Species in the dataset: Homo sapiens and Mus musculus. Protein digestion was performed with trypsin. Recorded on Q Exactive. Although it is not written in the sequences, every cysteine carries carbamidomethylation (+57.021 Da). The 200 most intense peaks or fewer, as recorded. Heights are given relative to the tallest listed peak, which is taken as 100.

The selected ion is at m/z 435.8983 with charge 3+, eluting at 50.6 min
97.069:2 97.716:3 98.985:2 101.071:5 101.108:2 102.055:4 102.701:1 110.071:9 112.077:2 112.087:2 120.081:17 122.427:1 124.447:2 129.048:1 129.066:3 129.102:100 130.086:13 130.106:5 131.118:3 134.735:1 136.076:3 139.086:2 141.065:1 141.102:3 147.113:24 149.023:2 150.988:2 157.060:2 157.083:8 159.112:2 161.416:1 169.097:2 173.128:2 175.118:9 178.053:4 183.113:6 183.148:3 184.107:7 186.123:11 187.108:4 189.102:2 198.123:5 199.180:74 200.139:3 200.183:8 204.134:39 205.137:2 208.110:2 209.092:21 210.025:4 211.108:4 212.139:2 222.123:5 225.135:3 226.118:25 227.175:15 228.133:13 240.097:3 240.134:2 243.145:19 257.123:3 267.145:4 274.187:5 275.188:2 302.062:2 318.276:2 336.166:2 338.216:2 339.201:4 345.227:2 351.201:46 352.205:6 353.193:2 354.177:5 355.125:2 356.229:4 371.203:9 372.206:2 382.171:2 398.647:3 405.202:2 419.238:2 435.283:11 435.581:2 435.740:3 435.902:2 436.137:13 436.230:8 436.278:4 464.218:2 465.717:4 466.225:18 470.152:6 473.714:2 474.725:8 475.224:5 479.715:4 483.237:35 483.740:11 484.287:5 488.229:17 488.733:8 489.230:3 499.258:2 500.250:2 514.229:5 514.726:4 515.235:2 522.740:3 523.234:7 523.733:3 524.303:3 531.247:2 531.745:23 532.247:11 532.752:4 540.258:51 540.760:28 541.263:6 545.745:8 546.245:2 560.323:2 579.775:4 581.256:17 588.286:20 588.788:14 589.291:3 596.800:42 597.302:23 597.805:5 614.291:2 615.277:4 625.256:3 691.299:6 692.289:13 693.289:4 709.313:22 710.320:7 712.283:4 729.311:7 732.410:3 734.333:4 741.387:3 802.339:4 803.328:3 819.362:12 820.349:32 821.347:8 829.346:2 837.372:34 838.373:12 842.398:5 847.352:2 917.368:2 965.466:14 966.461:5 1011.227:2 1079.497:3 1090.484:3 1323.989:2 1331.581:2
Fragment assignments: immonium Q 101.071; immonium K 101.108; immonium F 120.081; y(1)-H2O 129.102; y(1)-NH3 130.086; y(1)-H2O isotope 130.106; y(1) 147.113; y(2)-H2O 186.123; y(2)-NH3 187.108; a(2) 199.180; LN-CO internal 200.139; a(2) isotope 200.183; y(2) 204.134; y(2) isotope 205.137; b(2) 227.175; LN internal 228.133; NK internal 243.145; QQ internal 257.123; y(3) 351.201; y(3) isotope 352.205; LNK internal 356.229; NKQ internal 371.203; NKQ internal isotope 372.206; y(4) 466.225; y(8)-NH3++ 474.725; y(8)-NH3++ isotope 475.224; y(8)++ 483.237; y(8)++ isotope 483.740; LNKQ internal 484.287; NKQQ internal 499.258; y(9)-H2O++ 531.247; y(9)-NH3++ 531.745; y(9)-NH3++ isotope 532.247; y(9)-NH3++ 2nd isotope 532.752; y(9)++ 540.258; y(9)++ isotope 540.760; y(9)++ 2nd isotope 541.263; y(5) 581.256; y(10)-NH3++ 588.286; y(10)-NH3++ isotope 588.788; y(10)-NH3++ 2nd isotope 589.291; y(10)++ 596.800; y(10)++ isotope 597.302; y(10)++ 2nd isotope 597.805; y(6)-H2O 691.299; y(6)-NH3 692.289; y(6)-NH3 isotope 693.289; y(6) 709.313; y(6) isotope 710.320; y(7)-H2O 819.362; y(7)-NH3 820.349; y(7)-NH3 isotope 821.347; y(7) 837.372; y(7) isotope 838.373; y(8) 965.466; y(8) isotope 966.461
First choice: ILNKQQDDFGK
Confidence: 0.99
Modified residues: none; Precursor error: +0.5 ppm; Bonds covered: 10 of 10; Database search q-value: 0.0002; From protein: Serotransferrin (TF, Q29443); Residues: 626-636; Species: Bos taurus; Precursor neutral mass: 1304.673 Da